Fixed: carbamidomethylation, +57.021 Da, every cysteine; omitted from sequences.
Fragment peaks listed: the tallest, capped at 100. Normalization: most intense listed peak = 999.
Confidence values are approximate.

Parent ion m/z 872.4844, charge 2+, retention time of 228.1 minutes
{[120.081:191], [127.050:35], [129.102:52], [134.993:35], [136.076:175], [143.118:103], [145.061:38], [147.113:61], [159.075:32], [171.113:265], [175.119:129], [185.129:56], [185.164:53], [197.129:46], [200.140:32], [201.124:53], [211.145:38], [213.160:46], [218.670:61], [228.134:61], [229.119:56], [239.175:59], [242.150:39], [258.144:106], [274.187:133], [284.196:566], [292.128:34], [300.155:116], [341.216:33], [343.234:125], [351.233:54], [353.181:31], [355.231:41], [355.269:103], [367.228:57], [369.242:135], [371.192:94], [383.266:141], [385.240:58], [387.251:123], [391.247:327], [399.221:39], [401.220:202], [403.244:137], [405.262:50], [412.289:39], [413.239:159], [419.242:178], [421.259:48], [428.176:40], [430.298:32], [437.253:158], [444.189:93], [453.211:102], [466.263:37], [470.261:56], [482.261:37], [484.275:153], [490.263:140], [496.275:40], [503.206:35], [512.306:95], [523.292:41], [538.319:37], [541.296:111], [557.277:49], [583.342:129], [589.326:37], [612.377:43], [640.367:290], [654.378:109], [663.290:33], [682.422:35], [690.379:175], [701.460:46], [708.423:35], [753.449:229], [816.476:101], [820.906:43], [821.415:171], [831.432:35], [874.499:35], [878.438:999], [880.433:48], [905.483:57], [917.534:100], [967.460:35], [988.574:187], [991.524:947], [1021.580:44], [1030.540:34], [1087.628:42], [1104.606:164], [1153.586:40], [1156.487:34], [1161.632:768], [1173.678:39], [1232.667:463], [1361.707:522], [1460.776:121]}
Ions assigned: 175.119 = y1, 274.187 = y2, 490.263 = y4, 589.326 = y5, 690.379 = y6, 821.415 = y7, 878.438 = y8, 991.524 = y9, 1104.606 = y10, 1161.632 = y11, 1232.667 = y12, 1361.707 = y13, 1460.776 = y14, 171.113 = b2, 284.196 = b3, 383.266 = b4, 512.306 = b5, 583.342 = b6, 640.367 = b7, 753.449 = b8, 143.118 = a2, 355.269 = a4, 185.129 = internal AL, 185.164 = internal LV-CO, 201.124 = internal TV, 213.160 = internal LV, 229.119 = internal VE, 242.150 = internal AGI, 300.155 = internal VEA, 341.216 = internal GIIG, 355.231 = internal AGII, 371.192 = internal EAGI, 413.239 = internal ALVE
Sequence: VALVEAGIIGMTVSEVR (0.99)
Mods: none
Bonds covered: 14 of 16
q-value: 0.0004
Precursor neutral mass: 1742.954 Da
Order taken from the database: V1-A2, S14-E15

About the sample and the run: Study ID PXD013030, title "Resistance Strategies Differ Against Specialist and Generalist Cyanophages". Experimental condition: organism: Synechococcus; treatment: cyanophage infection. Protein cleavage by trypsin. Fragment spectra were generated by HCD and measured on Q Exactive.